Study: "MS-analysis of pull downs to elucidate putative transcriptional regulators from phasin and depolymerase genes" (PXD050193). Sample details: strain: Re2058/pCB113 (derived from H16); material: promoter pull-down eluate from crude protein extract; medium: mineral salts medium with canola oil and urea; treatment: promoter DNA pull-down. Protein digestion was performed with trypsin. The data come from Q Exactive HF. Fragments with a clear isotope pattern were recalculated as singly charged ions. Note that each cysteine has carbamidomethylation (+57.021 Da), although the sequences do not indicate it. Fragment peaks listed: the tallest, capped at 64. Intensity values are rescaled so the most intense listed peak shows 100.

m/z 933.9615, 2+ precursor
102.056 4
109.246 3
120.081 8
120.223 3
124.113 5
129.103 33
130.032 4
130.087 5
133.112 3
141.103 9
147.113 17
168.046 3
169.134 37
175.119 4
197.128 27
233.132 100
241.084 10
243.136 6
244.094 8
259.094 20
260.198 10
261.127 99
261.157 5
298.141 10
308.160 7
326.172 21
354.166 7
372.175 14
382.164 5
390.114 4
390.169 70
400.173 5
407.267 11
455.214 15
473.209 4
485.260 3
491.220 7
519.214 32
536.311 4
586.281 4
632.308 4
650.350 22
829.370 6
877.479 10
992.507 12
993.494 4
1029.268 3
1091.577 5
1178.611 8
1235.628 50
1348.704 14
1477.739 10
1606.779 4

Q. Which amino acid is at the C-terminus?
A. Residue: lysine (K).

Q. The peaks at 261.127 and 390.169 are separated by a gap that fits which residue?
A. Observed 129.042, residue mass 129.043, matched to glutamate (E).

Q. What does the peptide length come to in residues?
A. Residue count: 16.

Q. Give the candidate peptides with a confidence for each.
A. M[Oxidation]LEEIGSVDNINEFIK, probability 0.99

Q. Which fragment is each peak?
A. 147.113 = y1 +K, 260.198 = y2 +I, 407.267 = y3 +F, 536.311 = y4 +E, 650.350 = y5 +N, 877.479 = y7 +NI, 992.507 = y8 +D, 1091.577 = y9 +V, 1178.611 = y10 +S, 1235.628 = y11 +G, 1348.704 = y12 +I, 1477.739 = y13 +E, 261.127 = b2 +M[Oxidation]L, 390.169 = b3 +E, 519.214 = b4 +E, 129.103 = y1-H2O, 130.087 = y1-NH3, 197.128 = b2-CH4SO, 326.172 = b3-CH4SO, 455.214 = b4-CH4SO, 233.132 = a2, 491.220 = a4, 241.084 = int(EE-H2O), 243.136 = int(LE), 244.094 = int(NE), 259.094 = int(EE), 354.166 = int(LEE-H2O), 372.175 = int(LEE), 485.260 = int(LEEI), 102.056 = E immonium, 120.081 = F immonium

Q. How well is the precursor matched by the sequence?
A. The deviation from the calculated m/z of 933.9613 is +0.2 ppm.

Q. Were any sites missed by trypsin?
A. No, none.

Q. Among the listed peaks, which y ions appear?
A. y1, y2, y3, y4, y5, y7, y8, y9, y10, y11, y12 and y13.